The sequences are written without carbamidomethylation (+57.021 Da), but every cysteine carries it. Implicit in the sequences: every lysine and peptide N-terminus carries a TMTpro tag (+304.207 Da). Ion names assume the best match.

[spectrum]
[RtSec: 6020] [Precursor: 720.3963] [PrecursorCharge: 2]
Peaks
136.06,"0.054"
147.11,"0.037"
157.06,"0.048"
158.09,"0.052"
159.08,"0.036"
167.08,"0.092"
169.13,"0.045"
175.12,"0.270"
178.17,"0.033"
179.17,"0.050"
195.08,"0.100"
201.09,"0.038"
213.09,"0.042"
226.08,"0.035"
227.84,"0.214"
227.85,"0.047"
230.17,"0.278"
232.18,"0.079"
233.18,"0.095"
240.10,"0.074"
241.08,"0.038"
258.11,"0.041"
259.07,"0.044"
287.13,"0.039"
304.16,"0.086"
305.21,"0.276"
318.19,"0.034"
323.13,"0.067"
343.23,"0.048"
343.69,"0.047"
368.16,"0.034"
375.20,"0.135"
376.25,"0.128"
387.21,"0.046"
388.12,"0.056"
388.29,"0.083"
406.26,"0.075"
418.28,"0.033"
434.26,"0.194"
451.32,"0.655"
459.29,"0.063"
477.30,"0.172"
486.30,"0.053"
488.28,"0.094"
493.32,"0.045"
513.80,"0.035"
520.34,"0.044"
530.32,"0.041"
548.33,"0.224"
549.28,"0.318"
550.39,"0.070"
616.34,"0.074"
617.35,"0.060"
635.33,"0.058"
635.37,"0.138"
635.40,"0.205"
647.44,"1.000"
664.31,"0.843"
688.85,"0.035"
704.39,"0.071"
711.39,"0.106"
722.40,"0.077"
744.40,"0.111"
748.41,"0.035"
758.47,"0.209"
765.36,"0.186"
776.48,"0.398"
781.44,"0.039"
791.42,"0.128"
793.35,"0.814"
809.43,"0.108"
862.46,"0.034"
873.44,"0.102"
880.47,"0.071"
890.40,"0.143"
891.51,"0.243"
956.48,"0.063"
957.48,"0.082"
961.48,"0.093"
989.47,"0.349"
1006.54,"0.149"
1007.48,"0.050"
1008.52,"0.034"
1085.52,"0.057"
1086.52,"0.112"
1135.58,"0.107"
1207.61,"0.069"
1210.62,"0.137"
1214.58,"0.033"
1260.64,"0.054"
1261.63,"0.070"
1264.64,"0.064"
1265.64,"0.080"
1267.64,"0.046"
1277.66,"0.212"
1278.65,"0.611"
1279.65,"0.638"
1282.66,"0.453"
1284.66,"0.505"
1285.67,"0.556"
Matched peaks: [(451.32, "y(1)+"), (550.39, "y(2)+"), (647.44, "y(3)+"), (776.48, "y(4)+"), (891.51, "y(5)+"), (1006.54, "y(6)+"), (434.26, "b(1)+"), (549.28, "b(2)+"), (664.31, "b(3)+"), (793.35, "b(4)+"), (890.40, "b(5)+"), (989.47, "b(6)+"), (758.47, "y(4)-H2O+"), (406.26, "a(1)+"), (765.36, "a(4)+"), (961.48, "a(6)+"), (711.39, "precursor-H2O++"), (305.21, "whole tag")]
Proposed sequence: EDDEPVK
Probability correct: 0.99
Next best: -
PTMs: only the fixed ones
Molecular formula: C50[13C]14H104N10[15N]4O22
Calculated monoisotopic mass: 1438.7801 Da
Error: -1.4 ppm
Backbone bonds with an ion: 6 of 6
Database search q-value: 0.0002
Protein: Hepatoma-derived growth factor-related protein 2 (HDGFL2, Q7Z4V5)
Species: Homo sapiens
Measured neutral mass: 1438.778 Da
Residues whose order the peaks leave open: none
Probable second peptide in the scan: ATASSSAQEM[+15.9949]EQQLAER (3+), giving y(1)+ 175.12, y(2)+ 304.16, y(3)+ 375.20, b(2)+ 477.30, y(4)+ 488.28, b(3)+ 548.33, y(5)+ 616.34, b(4)+ 635.37, b(5)+ 722.40, y(6)+ 744.40, b(6)+ 809.43, y(7)+ 873.44, b(7)+ 880.47, b(8)+ 1008.52

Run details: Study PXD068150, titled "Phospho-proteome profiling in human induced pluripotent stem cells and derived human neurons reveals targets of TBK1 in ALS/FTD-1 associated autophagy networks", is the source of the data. The sample is from Homo sapiens. Cleavage enzyme: trypsin. Peptide fragmentation: HCD.